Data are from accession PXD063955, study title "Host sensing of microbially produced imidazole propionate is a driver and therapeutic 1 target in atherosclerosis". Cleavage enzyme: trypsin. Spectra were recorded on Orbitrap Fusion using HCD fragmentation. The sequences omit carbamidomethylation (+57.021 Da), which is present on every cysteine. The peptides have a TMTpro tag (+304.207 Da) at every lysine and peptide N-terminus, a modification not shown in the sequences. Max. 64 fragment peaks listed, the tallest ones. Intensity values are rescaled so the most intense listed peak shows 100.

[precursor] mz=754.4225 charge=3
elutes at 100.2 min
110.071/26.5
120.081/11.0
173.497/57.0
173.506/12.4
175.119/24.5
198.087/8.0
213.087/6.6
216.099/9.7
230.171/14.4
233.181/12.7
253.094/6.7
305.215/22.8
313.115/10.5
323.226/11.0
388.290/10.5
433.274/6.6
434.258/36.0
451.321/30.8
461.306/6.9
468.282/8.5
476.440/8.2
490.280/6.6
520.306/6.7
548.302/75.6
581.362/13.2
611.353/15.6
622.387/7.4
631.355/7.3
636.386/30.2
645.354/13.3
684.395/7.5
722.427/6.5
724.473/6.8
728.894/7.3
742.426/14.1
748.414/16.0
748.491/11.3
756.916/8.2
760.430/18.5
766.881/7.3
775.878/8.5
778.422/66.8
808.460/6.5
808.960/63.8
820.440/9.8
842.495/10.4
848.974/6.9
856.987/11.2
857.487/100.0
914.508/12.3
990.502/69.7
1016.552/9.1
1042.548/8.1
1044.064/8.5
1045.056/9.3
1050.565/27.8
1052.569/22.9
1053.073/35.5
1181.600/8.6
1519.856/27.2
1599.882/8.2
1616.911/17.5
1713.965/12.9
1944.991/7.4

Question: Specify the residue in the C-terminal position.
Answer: Arginine, symbol R.

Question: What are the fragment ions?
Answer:
175.119  y1 +R
631.355  y5
778.422  y6 +F
990.502  y8 +PD
1519.856  y10 +PK
760.430  y10^2
1616.911  y11 +P
808.960  y11^2
1713.965  y12 +P
857.487  y12^2
914.508  y13^2 +N
434.258  b1 +E
548.302  b2 +N
645.354  b3 +P
636.386  b6^2 +PPK
742.426  b8^2 +PD
1599.882  y11-NH3
848.974  y12-NH3^2
520.306  a2
748.414  precursor-H2O^3
198.087  internal-SQ-H2O
213.087  internal-PD
216.099  internal-SQ
724.473  internal-PPPK
120.081  Imm-F
305.215  cleaved tag

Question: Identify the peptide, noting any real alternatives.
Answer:
1. ENPPPKPDFSQLQR (confidence 0.99)

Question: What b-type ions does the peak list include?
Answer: b1, b2, b3, b6 and b8.